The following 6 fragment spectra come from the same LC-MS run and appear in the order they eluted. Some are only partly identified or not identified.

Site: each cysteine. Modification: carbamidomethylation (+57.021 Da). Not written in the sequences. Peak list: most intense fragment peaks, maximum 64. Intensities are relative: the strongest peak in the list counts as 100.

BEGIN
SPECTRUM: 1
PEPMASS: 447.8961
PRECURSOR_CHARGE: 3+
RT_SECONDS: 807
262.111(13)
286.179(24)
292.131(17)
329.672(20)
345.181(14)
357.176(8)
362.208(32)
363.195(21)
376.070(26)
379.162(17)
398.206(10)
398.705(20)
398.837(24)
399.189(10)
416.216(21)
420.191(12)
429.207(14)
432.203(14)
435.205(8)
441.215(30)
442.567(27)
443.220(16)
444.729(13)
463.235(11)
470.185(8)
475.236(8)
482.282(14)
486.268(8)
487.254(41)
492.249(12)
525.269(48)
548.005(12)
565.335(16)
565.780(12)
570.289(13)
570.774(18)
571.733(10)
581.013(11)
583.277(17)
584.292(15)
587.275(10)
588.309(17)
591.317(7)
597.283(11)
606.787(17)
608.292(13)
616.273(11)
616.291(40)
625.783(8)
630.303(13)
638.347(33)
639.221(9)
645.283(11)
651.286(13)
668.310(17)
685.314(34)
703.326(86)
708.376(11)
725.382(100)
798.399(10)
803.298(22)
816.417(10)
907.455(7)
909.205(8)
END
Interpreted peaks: -
Peptide: not identified

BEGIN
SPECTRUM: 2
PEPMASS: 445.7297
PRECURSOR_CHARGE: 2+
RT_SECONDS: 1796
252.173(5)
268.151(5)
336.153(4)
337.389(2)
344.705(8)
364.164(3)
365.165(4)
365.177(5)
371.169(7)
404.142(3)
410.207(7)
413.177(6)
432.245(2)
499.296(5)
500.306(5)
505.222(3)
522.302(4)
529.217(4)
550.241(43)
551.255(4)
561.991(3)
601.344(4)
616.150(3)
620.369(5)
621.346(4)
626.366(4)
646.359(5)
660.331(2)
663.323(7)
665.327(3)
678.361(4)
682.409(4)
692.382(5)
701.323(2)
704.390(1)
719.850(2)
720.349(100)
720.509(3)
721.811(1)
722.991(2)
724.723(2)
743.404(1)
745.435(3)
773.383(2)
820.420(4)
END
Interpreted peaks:
364.164: y3
550.241: y4
663.323: y5
720.349: y6
410.207: y7^2
Peptide: AVGIWGCK, probability 85%; else something else, probability 15%
Species: Arabidopsis thaliana
Residues whose order the peaks leave open: G6-K8

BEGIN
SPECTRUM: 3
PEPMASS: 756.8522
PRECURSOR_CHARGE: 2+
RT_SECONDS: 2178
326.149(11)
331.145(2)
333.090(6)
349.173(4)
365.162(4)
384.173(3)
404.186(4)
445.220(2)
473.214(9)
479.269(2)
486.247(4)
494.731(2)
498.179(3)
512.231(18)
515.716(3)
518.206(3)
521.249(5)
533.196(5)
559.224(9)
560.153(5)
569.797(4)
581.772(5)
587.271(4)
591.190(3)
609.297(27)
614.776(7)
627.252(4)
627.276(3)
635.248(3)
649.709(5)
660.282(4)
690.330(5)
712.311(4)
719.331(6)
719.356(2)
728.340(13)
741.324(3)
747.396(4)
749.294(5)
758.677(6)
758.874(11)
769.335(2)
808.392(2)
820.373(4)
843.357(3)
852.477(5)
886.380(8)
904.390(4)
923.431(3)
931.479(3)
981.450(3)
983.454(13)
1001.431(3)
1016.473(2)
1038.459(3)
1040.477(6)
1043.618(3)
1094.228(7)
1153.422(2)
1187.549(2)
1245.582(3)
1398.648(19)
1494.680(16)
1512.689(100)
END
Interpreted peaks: -
Peptide: no reliable match

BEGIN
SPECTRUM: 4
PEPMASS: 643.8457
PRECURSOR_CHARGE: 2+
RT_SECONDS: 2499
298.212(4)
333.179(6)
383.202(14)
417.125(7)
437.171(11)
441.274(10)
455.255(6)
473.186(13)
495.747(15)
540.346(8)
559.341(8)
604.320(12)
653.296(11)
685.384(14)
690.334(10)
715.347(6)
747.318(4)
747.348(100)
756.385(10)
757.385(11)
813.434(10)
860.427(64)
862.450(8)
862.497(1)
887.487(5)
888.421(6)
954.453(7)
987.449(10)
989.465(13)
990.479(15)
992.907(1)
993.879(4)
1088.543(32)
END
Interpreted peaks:
333.179: y3
690.334: y6
747.348: y7
860.427: y8
989.465: y9
1088.543: y10
298.212: b3
540.346: b5
473.186: internal-DEID
Peptide: VVVELGDEIDAK, probability 99%
Residues whose order the peaks leave open: D7-I9, D10-K12

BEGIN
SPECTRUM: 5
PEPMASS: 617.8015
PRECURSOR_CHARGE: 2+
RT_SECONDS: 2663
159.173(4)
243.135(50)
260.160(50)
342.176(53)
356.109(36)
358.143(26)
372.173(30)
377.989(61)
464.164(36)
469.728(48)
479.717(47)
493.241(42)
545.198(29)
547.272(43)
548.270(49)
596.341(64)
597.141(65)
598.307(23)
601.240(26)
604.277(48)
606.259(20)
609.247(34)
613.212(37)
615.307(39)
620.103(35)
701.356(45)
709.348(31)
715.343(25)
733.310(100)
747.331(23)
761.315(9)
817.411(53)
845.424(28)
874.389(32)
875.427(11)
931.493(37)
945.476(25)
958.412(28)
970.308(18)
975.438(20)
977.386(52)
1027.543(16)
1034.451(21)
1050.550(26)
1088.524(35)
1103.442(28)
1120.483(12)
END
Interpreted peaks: -
Peptide: no reliable match

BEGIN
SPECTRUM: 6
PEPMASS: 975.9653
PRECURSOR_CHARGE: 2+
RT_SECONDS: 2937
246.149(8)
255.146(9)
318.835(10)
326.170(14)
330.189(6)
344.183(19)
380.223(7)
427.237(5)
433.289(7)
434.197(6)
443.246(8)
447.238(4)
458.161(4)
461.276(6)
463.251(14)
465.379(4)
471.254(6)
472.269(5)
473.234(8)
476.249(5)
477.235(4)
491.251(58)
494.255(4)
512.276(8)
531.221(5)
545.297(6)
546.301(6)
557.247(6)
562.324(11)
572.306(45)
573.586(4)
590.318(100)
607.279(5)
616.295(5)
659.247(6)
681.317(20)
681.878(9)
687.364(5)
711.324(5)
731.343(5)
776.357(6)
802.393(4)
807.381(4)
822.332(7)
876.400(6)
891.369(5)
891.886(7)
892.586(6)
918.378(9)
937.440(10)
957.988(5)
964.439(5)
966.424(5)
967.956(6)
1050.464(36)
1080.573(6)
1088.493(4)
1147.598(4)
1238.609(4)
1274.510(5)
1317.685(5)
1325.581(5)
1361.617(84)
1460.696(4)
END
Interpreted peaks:
876.400: y9
1050.464: y11
1361.617: y14
681.317: y14^2
1460.696: y15
344.183: b3
491.251: b4
590.318: b5
687.364: b6
802.393: b7
616.295: y6-NH3
326.170: b3-H2O
473.234: b4-H2O
572.306: b5-H2O
463.251: a4
562.324: a5
461.276: internal-TLFV
Peptide: ETLFVPDVSSAGDEATNAK, probability 90%
Residues whose order the peaks leave open: E1-L3, A11-K19

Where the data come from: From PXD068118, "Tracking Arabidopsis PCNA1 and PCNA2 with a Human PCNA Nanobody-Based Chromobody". Organism: Arabidopsis thaliana. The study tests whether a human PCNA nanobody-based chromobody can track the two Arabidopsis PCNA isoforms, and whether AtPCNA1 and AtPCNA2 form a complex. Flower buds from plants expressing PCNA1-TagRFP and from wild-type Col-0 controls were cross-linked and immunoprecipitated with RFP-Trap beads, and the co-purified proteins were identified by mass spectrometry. Buds cross-linked with formaldehyde, nuclear extract sonicated, RFP-Trap magnetic agarose immunoprecipitation, Laemmli elution, methanol precipitation, DTT/iodoacetamide, trypsin digestion; nanoElute 2 with Aurora 25 cm C18 column, 70-min gradient, timsTOF Pro 2 DDA. The sample: material: flower buds; treatment: pull-down with RFP-Trap; extract: formaldehyde cross-linked RFP-Trap immunoprecipitate. The protein sample was treated with trypsin for digestion. Source instrument: timsTOF Pro 2.